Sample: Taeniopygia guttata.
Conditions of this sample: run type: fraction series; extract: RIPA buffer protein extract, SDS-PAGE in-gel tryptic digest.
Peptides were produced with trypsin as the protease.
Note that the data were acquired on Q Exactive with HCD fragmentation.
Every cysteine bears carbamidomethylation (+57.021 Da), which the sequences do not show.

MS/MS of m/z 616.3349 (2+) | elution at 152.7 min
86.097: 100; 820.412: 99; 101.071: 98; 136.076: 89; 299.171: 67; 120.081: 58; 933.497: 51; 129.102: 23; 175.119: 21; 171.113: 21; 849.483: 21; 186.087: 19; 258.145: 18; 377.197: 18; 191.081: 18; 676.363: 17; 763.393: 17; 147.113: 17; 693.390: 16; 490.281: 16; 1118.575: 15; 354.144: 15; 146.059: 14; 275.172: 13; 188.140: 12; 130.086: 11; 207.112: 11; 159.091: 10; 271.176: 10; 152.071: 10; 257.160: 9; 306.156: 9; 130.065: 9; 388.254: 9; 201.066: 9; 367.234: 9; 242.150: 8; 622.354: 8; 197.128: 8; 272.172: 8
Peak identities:
y1 +R 175.12
y2 +M 306.16
y3 +A 377.20
y4 +L 490.28
y5 +W 676.36
y6 +S 763.39
y7 +G 820.41
y8 +L 933.50
y10 +GQ 1118.58
b2 +LG 171.11
b3 +Q 299.17
a3 271.18
internal GQ 186.09
internal QL 242.15
internal LGS 258.15
immonium L/I 86.10
immonium Q 101.07
immonium W 159.09
Leading candidate: LGQLGSWLAMR
Confidence: 0.99
Molecular formula: C55H90N16O14S
Calculated mass: 1230.6543 Da
Intensity explained: 61%
Order taken from the database: none